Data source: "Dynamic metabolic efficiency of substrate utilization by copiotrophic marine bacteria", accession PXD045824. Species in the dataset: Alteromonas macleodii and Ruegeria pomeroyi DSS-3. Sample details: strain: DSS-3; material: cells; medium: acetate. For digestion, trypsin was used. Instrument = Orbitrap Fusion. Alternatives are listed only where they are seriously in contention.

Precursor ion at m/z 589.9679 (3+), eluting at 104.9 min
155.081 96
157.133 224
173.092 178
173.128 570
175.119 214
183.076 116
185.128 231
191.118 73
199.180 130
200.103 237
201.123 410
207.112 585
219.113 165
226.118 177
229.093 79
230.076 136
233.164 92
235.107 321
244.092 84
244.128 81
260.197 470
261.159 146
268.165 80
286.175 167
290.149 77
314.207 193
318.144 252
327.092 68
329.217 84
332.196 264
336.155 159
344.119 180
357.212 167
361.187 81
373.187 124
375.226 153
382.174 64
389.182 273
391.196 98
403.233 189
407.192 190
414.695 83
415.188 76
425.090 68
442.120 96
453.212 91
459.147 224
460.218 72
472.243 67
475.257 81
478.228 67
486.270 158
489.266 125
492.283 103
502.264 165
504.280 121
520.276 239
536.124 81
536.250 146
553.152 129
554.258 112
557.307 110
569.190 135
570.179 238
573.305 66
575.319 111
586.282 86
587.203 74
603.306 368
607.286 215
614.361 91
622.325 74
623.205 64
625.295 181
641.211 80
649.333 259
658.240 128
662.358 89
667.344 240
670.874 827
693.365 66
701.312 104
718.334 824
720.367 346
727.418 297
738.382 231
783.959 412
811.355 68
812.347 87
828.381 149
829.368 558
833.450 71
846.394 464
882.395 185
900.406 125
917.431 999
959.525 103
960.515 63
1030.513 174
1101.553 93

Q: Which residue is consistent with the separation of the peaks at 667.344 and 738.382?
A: The spacing comes out at 71.038. That corresponds to alanine (A), residue mass 71.037.

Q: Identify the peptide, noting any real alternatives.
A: YATAIFAIAQDNNDLK
Reliability: 99%
Next best: none in contention

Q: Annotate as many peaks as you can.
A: 917.431 -> y8 | 718.334 -> y6 | 207.112 -> a2 | 829.368 -> y7-17 | 260.197 -> y2 | 846.394 -> y7 | 603.306 -> y5 | 720.367 -> b7-18 | 235.107 -> b2 | 389.182 -> b4-18 | 332.196 -> internal AIF | 649.333 -> b6-18 | 318.144 -> b3-18 | 667.344 -> b6 | 520.276 -> b5 | 200.103 -> internal AQ | 185.128 -> internal AI | 738.382 -> b7 | 459.147 -> internal DNND | 157.133 -> internal AI-28 | 407.192 -> b4 | 403.233 -> internal AIFA | 344.119 -> internal DNN | 173.092 -> internal AT | 226.118 -> internal ATA-18 | 1030.513 -> y9 | 357.212 -> y3-18 | 286.175 -> internal TAI | 219.113 -> internal FA | 502.264 -> b5-18 | 336.155 -> b3 | 375.226 -> y3 | 828.381 -> y7-18 | 261.159 -> internal IF | 230.076 -> internal DN | 900.406 -> y8-17 | 489.266 -> y4 | 701.312 -> y6-17 | 492.283 -> a5 | 155.081 -> internal AT-18 | 1101.553 -> y10 | 233.164 -> internal IF-28 | 586.282 -> y5-17 | 244.092 -> internal QD | 414.695 -> y7-18^2 | 244.128 -> internal ATA | 268.165 -> internal TAI-18 | 229.093 -> internal NN | 415.188 -> y7-17^2 | 191.118 -> internal FA-28 | 833.450 -> b8-18 | 472.243 -> y4-17

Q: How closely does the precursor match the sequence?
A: We calculate m/z 589.9686, so the error is -1.2 ppm.

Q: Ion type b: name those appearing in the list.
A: b2, b3, b4, b5, b6 and b7.

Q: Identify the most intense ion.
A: The ion at m/z 917.431 is y8, corresponding to the last 8 residues (AQDNNDLK), charge 1+.

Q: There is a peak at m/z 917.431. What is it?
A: The ion observed at m/z 917.431 is y8. It represents the last 8 residues (AQDNNDLK), charge 1+.